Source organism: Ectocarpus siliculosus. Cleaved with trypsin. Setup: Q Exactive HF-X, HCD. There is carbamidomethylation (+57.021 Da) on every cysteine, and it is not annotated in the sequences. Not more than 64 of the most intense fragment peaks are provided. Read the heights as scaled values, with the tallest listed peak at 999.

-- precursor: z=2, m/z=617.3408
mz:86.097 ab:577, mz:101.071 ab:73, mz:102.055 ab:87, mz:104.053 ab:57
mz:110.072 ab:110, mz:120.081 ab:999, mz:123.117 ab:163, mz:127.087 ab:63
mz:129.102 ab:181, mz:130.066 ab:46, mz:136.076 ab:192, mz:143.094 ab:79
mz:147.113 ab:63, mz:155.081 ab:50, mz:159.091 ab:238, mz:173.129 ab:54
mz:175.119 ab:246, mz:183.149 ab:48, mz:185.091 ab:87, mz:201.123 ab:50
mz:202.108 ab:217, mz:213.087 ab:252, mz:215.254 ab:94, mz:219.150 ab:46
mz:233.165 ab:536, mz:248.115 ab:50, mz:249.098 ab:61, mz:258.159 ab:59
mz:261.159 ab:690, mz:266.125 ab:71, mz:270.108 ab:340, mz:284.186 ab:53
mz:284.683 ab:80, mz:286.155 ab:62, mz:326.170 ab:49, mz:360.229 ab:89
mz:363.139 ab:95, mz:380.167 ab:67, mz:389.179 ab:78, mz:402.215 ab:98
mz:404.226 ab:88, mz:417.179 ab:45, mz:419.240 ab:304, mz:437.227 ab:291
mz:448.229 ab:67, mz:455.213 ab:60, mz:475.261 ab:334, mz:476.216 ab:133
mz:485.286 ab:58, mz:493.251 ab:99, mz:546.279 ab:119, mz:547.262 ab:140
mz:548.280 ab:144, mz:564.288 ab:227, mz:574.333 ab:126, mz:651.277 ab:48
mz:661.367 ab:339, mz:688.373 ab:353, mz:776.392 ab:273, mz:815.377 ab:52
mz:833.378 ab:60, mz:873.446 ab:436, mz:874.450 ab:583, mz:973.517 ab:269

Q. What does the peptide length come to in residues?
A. Number of residues: 11.

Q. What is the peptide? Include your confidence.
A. LFVWNVASAAR (confidence 0.99)

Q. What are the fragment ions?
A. [(120.081, "F immonium"), (261.159, "b2"), (874.450, "y8"), (86.097, "L/I immonium"), (233.165, "a2"), (688.373, "y7"), (475.261, "y5"), (973.517, "y9"), (175.119, "y1"), (159.091, "W immonium"), (547.262, "internal FVWN"), (574.333, "y6"), (360.229, "b3"), (404.226, "y4"), (286.155, "internal VW"), (258.159, "internal VW-CO")]

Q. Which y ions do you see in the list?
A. y1, y4, y5, y6, y7, y8 and y9.

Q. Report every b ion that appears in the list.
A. b2 and b3.